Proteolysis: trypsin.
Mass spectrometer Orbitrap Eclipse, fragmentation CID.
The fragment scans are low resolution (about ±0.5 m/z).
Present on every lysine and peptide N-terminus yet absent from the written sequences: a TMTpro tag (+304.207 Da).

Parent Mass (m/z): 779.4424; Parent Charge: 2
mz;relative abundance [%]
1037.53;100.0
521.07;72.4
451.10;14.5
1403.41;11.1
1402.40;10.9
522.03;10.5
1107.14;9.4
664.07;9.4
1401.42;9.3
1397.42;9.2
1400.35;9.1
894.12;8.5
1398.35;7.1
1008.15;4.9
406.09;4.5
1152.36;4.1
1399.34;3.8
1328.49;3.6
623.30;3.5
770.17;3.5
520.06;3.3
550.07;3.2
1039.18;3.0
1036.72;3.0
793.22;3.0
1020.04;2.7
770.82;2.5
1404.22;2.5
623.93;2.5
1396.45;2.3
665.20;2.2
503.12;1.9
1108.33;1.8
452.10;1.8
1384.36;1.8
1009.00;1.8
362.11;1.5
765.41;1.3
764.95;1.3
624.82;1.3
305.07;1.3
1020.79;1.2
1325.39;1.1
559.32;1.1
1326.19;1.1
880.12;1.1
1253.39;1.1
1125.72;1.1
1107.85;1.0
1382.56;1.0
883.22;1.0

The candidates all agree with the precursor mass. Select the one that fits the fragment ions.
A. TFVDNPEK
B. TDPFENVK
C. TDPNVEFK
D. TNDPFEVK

Answer: B

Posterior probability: 99%
Ion assignments:
y1+ 451.10
y2+ 550.07
y3+ 664.07
y4+ 793.22
y6+ 1037.53
y7+ 1152.36
b1+ 406.09
b2+ 521.07
b5+ 894.12
b6+ 1008.15
b7+ 1107.14
precursor-H2O++ 770.17
y1+ M+1 452.10
b2+ M+1 522.03
y3+ M+1 665.20
b6+ M+1 1009.00